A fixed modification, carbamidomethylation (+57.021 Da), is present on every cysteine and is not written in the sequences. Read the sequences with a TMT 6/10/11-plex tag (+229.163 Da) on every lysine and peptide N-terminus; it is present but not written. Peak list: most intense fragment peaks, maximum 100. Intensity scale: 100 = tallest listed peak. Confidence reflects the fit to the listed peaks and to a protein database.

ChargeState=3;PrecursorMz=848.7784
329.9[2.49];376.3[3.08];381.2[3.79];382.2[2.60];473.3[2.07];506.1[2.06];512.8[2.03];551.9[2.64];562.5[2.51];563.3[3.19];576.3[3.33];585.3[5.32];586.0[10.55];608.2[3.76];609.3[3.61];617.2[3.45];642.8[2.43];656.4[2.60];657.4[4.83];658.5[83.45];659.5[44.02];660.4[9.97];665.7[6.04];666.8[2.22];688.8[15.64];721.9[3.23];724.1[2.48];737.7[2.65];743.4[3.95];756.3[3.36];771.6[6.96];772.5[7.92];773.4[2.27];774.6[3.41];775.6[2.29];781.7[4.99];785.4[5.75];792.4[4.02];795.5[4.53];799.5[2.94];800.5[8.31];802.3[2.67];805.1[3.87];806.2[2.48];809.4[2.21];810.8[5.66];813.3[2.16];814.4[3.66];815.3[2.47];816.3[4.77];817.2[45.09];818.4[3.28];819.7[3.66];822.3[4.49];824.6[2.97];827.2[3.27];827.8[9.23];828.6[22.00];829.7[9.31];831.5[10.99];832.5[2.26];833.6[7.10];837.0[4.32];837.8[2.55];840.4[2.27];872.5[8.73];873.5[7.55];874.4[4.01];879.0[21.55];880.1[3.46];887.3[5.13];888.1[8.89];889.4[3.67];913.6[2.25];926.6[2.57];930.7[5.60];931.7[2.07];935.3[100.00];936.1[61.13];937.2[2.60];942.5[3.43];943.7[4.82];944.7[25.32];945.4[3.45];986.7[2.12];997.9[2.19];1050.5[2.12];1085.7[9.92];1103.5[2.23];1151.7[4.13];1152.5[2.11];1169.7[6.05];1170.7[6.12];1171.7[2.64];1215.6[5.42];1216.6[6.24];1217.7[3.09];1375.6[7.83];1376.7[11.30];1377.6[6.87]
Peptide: EAPESAQCLCPSLTIPNAK 99%
Mass error: +0.2 ppm; Protein: Apoptosis-enhancing nuclease (AEN, Q8WTP8); Position in protein: 5-23; Taxon: Homo sapiens; Order taken from the database: E1-E4, C8-L9, P11-L13, T14-I15, P16-A18
Peaks accounted for: 376.3: y1 | 658.5: y4 | 872.5: y6 | 1169.7: y9 | 656.4: b4 | 743.4: b5 | 814.4: b6 | 942.5: b7 | 1215.6: b9 | 1375.6: b10 | 936.1: y15-H2O^2 | 827.8: b13-H2O^2 | 935.3: b15-H2O^2 | 659.5: y4 isotope | 815.3: b6 isotope

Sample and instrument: The specimen is from Homo sapiens. Digestion was done with trypsin. The spectra come from Orbitrap Fusion Lumos, and fragmentation was by CID. MS2 resolution: low (0.5 m/z tolerance).